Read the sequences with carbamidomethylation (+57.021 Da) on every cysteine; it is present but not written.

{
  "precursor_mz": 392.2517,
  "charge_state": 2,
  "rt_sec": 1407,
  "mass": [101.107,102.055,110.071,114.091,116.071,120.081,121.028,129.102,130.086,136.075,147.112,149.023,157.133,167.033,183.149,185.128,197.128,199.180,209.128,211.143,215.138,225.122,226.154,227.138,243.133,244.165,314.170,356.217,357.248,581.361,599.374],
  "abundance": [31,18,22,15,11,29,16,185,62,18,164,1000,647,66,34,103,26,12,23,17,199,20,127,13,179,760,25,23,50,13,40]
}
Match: ALELLPK (98%)
Mods: none; Elemental formula: C37H66N8O10; Precursor mass error: -1.7 ppm; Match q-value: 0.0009; Protein match: Inhibitor of nuclear factor kappa-B kinase subunit beta (IKBKB, F6RZI5); Residues: 622-628; Organism: Equus caballus; Residues the ladder does not order: A1-L2
Marked peaks: 101.107 [imm(K)], 102.055 [imm(E)], 129.102 [y1-H2O], 130.086 [y1-NH3], 147.112 [y1], 157.133 [a2], 183.149 [LP-CO internal], 185.128 [b2], 211.143 [LP internal], 215.138 [LE-CO internal], 225.122 [LE-H2O internal], 226.154 [y2-H2O], 227.138 [y2-NH3], 243.133 [LE internal], 244.165 [y2], 314.170 [b3], 356.217 [LEL internal], 357.248 [y3], 581.361 [y5-H2O], 599.374 [y5]

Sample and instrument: Sample species: Equus caballus. The sample: material: synovial fluid; extract: ProteoMiner depleted. Protease: trypsin. The mass spectrometer was Q Exactive.